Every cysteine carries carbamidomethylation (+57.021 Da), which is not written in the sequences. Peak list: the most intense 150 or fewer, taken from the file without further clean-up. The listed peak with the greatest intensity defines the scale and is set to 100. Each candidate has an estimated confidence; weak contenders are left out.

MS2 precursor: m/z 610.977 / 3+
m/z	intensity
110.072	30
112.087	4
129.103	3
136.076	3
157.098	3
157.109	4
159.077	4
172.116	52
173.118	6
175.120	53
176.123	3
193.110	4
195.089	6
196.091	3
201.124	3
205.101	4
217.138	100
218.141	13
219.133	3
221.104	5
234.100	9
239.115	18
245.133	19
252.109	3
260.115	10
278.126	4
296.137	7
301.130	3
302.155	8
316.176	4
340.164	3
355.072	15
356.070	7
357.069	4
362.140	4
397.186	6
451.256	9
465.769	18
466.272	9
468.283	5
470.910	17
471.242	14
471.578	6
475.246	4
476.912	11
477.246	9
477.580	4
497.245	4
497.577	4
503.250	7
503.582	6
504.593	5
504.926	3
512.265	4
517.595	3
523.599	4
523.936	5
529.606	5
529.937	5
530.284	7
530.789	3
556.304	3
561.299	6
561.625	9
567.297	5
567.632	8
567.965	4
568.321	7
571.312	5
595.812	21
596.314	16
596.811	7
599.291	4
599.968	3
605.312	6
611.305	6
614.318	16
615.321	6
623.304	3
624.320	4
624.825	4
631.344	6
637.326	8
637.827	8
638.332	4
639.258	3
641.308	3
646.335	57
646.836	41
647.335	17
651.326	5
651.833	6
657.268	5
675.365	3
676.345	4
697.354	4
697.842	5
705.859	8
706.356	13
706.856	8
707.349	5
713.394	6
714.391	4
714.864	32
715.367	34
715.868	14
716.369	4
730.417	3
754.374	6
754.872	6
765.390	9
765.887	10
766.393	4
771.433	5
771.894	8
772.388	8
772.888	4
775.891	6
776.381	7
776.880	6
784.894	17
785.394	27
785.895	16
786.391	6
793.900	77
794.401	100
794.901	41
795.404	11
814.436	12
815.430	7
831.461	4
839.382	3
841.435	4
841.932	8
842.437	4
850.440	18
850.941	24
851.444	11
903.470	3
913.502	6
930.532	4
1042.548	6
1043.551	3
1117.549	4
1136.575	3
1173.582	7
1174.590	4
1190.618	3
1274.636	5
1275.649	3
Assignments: 175.120 (y1 +R), 468.283 (y3 +HR), 631.344 (y4 +Y), 316.176 (y4++), 730.417 (y5 +V), 831.461 (y6 +T), 930.532 (y7 +V), 465.769 (y7++), 1190.618 (y9 +ME), 595.812 (y9++), 646.335 (y10++ +T), 714.864 (y11++ +H), 765.390 (y12++ +T), 793.900 (y13++ +G), 529.606 (y13+++), 850.440 (y14++ +L), 567.297 (y14+++), 245.133 (b2 +ML), 302.155 (b3 +G), 641.308 (b6 +THT), 157.109 (y1-H2O), 451.256 (y3-NH3), 614.318 (y4-NH3), 713.394 (y5-NH3), 814.436 (y6-NH3), 913.502 (y7-NH3), 1042.548 (y8-NH3), 1173.582 (y9-NH3), 1274.636 (y10-NH3), 637.326 (y10-H2O++), 705.859 (y11-H2O++), 706.356 (y11-NH3++), 784.894 (y13-H2O++), 785.394 (y13-NH3++), 841.435 (y14-H2O++), 841.932 (y14-NH3++), 623.304 (b6-H2O), 217.138 (a2), 159.077 (int. GT), 201.124 (int. VT), 221.104 (int. TH-H2O), 239.115 (int. TH), 278.126 (int. GTH-H2O), 296.137 (int. GTH), 301.130 (int. YH), 340.164 (int. THT), 362.140 (int. TME), 397.186 (int. GTHT), 556.304 (int. VYHR), 110.072 (Imm-H), 112.087 (Imm-R-NH3), 136.076 (Imm-Y), 176.123 (y1 M+1), 218.141 (a2 M+1), 466.272 (y7++ M+1), 529.937 (y13+++ M+1), 567.632 (y14+++ M+1), 567.965 (y14+++ M+2), 596.314 (y9++ M+1), 596.811 (y9++ M+2), 615.321 (y4-NH3 M+1), 637.827 (y10-H2O++ M+1), 638.332 (y10-H2O++ M+2), 646.836 (y10++ M+1), 647.335 (y10++ M+2), 706.856 (y11-NH3++ M+1), 714.391 (y5-NH3 M+1), 715.367 (y11++ M+1), 715.868 (y11++ M+2), 716.369 (y11++ M+3), 765.887 (y12++ M+1), 766.393 (y12++ M+2), 785.895 (y13-NH3++ M+1), 786.391 (y13-NH3++ M+2), 794.401 (y13++ M+1), 794.901 (y13++ M+2), 795.404 (y13++ M+3), 842.437 (y14-NH3++ M+1), 850.941 (y14++ M+1), 851.444 (y14++ M+2), 1043.551 (y8-NH3 M+1), 1174.590 (y9-NH3 M+1), 1275.649 (y10-NH3 M+1)
Leading candidate: MLGTHTMEVTVYHRR
Chance of being right: 99%
Formula: C78H127N25O22S2
Bond coverage: 12 of 14
Residues whose order the peaks leave open: M7-E8, H13-R14

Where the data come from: Organism of origin: Homo sapiens. MS/MS fragmentation: HCD.